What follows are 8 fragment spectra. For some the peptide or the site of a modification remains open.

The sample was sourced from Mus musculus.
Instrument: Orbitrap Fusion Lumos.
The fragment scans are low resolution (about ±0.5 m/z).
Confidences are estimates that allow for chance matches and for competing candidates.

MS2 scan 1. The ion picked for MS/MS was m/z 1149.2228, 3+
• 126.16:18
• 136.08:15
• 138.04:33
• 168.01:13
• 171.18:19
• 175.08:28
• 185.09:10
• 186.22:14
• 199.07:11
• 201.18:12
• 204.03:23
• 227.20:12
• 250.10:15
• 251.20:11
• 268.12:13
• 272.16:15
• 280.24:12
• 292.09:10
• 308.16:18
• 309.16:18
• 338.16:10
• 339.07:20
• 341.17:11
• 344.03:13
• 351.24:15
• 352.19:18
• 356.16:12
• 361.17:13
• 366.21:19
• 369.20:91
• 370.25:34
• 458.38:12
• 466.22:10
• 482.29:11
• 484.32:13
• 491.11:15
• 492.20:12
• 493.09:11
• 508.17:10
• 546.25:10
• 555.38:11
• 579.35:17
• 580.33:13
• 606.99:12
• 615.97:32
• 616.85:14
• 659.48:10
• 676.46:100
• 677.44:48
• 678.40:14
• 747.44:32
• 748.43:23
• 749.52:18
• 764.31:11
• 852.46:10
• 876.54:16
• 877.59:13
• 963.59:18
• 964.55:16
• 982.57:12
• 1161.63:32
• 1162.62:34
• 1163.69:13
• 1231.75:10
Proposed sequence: no reliable match

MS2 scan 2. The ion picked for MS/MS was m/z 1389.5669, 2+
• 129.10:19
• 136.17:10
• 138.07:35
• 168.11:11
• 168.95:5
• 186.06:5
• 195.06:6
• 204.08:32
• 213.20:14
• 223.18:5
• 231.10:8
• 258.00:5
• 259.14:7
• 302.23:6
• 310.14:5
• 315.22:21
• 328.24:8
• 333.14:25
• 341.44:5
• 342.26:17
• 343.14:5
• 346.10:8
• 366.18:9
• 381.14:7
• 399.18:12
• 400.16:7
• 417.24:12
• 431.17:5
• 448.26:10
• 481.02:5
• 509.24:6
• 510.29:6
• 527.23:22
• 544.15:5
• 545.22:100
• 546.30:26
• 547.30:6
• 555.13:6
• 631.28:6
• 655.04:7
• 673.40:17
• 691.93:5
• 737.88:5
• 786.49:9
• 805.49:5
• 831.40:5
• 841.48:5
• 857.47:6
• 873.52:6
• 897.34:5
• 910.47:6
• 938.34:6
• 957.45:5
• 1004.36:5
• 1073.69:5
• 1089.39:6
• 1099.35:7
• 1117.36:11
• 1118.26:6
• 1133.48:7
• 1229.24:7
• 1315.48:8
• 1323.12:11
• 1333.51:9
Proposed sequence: EESYESSGEHES(ph)LTMESLKPDEGK (prob. 40%); alternatively EESYESSGEHESLT(ph)MESLKPDEGK (prob. 40%); alternatively EESYES(ph)SGEHESLTMESLKPDEGK (prob. 10%)
Explained peaks (first sequence):
129.10: y1-H2O
136.17: Imm-Y
186.06: y2-H2O
204.08: y2
231.10: a2
259.14: b2
315.22: y3-H2O
328.24: b3-H2O
333.14: y3
346.10: b3
431.17: y4-NH3
448.26: y4
509.24: b4
527.23: y5-H2O
545.22: y5
546.30: y5 13C
673.40: y6
786.49: y7
873.52: y8
1004.36: b18-H3PO4^2
1117.36: b10-H2O
1118.26: b10-H2O 13C
1133.48: y10
1333.51: b12-H3PO4

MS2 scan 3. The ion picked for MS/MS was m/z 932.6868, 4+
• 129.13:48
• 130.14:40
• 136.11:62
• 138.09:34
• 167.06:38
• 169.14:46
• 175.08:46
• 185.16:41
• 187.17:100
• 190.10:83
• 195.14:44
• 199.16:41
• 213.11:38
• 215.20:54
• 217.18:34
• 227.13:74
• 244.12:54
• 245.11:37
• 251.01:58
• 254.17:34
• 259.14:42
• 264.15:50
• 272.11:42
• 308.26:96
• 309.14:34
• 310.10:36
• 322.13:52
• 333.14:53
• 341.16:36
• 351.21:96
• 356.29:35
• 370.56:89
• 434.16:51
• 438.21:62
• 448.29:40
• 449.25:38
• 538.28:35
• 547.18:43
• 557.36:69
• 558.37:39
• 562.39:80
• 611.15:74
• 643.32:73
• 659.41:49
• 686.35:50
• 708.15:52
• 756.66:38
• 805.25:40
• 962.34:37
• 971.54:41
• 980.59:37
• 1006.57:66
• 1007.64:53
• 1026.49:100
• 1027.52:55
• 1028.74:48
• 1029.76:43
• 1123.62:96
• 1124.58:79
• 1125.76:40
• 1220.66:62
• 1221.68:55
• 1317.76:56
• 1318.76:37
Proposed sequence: unknown

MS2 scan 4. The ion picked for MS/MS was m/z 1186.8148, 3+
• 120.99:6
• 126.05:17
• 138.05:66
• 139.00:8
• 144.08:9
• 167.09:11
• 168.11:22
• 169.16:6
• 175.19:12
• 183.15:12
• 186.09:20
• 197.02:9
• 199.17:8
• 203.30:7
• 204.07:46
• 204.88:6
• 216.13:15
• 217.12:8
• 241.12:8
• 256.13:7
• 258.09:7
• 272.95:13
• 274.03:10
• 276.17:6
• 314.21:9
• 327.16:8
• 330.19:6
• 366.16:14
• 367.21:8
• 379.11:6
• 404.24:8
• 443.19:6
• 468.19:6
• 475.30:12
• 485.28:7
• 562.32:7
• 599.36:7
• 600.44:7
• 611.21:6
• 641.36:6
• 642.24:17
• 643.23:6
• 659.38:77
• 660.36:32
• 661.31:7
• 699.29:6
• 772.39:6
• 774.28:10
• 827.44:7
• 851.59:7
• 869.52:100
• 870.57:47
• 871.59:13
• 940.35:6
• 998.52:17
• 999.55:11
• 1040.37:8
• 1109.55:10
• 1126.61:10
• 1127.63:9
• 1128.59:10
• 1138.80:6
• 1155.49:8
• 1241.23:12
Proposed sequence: no confident match

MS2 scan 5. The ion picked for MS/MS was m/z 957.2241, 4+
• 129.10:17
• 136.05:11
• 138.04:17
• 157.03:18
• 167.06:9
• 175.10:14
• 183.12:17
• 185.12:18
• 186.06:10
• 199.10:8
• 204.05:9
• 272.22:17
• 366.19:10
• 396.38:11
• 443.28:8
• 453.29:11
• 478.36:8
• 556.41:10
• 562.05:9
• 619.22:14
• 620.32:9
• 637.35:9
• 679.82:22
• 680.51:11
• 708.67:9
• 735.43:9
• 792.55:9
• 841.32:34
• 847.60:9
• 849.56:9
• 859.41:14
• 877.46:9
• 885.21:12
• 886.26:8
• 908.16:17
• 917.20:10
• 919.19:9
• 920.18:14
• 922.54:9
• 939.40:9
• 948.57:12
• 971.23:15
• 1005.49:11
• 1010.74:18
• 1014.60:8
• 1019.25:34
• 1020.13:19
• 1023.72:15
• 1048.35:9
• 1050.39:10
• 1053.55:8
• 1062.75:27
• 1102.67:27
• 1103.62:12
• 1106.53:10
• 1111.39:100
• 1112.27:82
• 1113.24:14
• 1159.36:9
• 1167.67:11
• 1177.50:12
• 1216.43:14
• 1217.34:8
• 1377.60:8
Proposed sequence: not identified

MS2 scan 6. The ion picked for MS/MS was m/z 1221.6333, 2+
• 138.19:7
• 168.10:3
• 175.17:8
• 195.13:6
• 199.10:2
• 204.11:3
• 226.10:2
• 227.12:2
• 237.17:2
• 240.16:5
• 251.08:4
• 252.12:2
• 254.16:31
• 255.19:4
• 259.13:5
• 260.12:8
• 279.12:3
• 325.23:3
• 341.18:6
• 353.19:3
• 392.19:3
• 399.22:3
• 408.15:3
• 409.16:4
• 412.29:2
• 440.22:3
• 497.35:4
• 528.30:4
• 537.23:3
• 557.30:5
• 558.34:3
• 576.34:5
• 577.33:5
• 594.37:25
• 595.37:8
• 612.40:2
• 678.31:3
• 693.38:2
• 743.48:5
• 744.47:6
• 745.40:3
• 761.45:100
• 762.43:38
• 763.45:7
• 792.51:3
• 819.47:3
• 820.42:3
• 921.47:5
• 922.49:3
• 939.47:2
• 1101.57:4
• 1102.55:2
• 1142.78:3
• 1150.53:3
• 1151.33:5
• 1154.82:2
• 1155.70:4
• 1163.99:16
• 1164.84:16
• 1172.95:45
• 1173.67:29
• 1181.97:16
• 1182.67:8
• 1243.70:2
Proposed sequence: unknown

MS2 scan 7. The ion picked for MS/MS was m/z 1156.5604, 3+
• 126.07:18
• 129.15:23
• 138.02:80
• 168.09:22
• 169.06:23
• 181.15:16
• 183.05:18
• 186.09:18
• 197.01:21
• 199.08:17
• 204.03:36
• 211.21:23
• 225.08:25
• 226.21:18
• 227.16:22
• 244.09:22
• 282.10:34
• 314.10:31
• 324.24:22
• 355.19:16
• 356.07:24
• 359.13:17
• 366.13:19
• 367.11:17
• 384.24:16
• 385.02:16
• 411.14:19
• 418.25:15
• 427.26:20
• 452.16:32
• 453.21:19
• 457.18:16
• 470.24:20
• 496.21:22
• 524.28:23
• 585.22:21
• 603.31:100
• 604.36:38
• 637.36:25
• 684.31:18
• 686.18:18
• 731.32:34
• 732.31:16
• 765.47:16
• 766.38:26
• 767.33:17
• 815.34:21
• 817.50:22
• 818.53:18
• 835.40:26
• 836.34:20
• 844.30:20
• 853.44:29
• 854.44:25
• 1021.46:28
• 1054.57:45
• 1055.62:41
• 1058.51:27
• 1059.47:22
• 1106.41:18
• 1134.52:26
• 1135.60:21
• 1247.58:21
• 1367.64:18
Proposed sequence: unknown

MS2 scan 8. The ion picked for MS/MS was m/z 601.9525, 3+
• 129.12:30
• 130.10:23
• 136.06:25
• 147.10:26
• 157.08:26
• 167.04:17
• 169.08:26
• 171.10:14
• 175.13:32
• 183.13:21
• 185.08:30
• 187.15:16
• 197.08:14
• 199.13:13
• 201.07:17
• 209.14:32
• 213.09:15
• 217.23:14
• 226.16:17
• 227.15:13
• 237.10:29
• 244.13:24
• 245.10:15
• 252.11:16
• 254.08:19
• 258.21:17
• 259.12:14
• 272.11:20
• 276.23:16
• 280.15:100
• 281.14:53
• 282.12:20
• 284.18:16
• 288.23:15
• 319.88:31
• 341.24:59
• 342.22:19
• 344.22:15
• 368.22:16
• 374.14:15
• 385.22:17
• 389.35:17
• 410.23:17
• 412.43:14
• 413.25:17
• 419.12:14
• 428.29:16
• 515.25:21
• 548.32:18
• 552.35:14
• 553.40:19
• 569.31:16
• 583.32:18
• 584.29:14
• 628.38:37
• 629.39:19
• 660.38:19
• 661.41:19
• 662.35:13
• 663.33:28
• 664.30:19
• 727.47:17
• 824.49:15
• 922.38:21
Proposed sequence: SPSDLS(ph)PESPVLSSPPK (prob. 65%); alternatively SPSDLSPES(ph)PVLSSPPK (prob. 25%)
Explained peaks (first sequence):
129.12: y1-H2O
147.10: y1
157.08: a2
167.04: b2-H2O
171.10: y3^2
185.08: b2
226.16: y2-H2O
244.13: y2
254.08: b3-H2O
272.11: b3
341.24: y3
410.23: y4-H2O
428.29: y4
515.25: y5
628.38: y6
629.39: y6 13C
660.38: y13-H3PO4^2
727.47: y7
824.49: y8